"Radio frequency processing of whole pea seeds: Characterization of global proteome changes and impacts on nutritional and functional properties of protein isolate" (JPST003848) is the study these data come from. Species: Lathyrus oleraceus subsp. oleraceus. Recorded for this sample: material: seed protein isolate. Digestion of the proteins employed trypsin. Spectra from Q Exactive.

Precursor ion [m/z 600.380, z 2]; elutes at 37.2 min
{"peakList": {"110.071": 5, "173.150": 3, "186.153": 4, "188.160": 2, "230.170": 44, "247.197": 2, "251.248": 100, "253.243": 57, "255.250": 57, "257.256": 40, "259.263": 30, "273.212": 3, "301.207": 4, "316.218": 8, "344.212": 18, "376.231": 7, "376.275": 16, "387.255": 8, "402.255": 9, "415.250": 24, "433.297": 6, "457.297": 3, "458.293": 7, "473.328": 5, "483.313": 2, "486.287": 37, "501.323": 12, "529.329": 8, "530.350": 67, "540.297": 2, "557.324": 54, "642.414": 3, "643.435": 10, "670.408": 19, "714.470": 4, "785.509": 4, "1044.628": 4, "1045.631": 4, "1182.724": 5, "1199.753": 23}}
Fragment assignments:
y_1 +K(+229.16) 376.275
y_2 +G 433.297
y_3 +P 530.350
y_4 +L 643.435
y_5 +A 714.470
y_6 +A 785.509
b_1 +(+229.16)-N 344.212
b_2 +A 415.250
b_3 +A 486.287
b_4 +A 557.324
b_5 +L 670.408
b_4-17 540.297
a_1 316.218
a_2 387.255
a_3 458.293
a_4 529.329
a_5 642.414
precursor 1199.753
cleaved tag 230.170
Best candidate: (+229.16)-NAAALPGK(+229.16) - secure
Molecular formula: C48[13C]8H96N12[15N]2O14 | Theoretical neutral mass: 1198.7440 Da | Matched intensity: 50% | Backbone bonds with an ion: 7 of 7